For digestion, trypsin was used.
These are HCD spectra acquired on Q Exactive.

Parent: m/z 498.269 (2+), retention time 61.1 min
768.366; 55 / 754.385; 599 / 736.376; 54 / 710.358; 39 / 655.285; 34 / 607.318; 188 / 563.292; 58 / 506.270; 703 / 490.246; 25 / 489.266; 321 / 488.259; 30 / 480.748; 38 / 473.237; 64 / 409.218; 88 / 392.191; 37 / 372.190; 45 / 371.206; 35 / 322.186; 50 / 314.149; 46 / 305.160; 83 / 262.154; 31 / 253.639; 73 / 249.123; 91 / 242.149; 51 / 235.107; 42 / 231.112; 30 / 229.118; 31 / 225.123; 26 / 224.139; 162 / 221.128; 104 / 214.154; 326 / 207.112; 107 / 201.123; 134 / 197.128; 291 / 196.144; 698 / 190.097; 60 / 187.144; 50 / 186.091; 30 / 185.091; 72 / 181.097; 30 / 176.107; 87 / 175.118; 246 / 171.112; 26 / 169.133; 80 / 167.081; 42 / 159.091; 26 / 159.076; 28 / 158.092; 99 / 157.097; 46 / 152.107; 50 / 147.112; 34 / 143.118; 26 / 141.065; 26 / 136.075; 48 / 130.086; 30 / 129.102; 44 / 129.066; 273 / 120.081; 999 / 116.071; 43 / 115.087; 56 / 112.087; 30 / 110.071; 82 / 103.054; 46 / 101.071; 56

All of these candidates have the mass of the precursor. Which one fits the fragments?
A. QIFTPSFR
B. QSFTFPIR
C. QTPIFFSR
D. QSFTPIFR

Selected: A, QIFTPSFR. b and y ions matched in the spectrum: 8 for A, 1 for B, 3 for C and 2 for D.

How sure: 0.99
Fragment matches:
- a1, 101.071
- Imm-R-NH3, 112.087
- Imm-F, 120.081
- internal PS-CO, 157.097
- y1-NH3, 158.092
- internal PS-H2O, 167.081
- y1, 175.118
- internal PS, 185.091
- internal SF-CO, 207.112
- a2, 214.154
- internal FT-CO, 221.128
- b2-H2O, 224.139
- b2-NH3, 225.123
- internal FT-H2O, 231.112
- internal SF, 235.107
- b2, 242.149
- internal FT, 249.123
- y4(2+), 253.639
- y2-NH3, 305.160
- y2, 322.186
- b3-H2O, 371.206
- b3-NH3, 372.190
- y3-NH3, 392.191
- y3, 409.218
- b4-NH3, 473.237
- y4-H2O, 488.259
- prec-H2O(2+), 489.266
- y4, 506.270
- y5, 607.318
- y6-H2O, 736.376
- y6, 754.385